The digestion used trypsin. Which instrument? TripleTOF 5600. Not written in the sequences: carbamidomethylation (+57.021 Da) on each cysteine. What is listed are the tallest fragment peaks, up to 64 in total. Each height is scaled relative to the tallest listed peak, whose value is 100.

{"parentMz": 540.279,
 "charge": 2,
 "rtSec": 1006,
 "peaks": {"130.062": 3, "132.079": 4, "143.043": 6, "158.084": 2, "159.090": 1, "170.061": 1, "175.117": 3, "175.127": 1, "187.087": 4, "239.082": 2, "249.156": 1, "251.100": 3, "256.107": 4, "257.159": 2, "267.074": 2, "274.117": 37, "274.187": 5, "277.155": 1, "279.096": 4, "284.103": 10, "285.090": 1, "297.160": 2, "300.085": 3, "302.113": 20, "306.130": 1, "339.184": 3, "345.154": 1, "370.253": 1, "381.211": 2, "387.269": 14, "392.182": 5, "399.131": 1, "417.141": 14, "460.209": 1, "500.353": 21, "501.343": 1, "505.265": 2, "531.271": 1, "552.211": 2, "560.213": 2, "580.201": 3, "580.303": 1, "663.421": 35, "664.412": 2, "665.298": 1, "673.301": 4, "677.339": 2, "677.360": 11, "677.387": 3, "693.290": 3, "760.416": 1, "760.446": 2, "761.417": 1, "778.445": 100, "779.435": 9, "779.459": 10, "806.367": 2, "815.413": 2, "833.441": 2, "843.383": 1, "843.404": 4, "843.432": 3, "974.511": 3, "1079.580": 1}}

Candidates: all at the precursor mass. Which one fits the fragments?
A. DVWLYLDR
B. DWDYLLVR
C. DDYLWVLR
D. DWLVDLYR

DWDYLLVR, listed as B.

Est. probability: 99%
Peak labels: 159.090 Imm-W | 175.117 y1 | 257.159 y2-NH3 | 274.117 a2 | 274.187 y2 | 277.155 internal YL | 279.096 internal DY | 284.103 b2-H2O | 302.113 b2 | 381.211 y6-NH3^2 | 387.269 y3 | 392.182 internal DYL | 399.131 b3-H2O | 417.141 b3 | 500.353 y4 | 505.265 internal DYLL | 531.271 prec-H2O^2 | 552.211 a4 | 580.201 b4 | 663.421 y5 | 693.290 b5 | 760.446 y6-H2O | 761.417 y6-NH3 | 778.445 y6 | 806.367 b6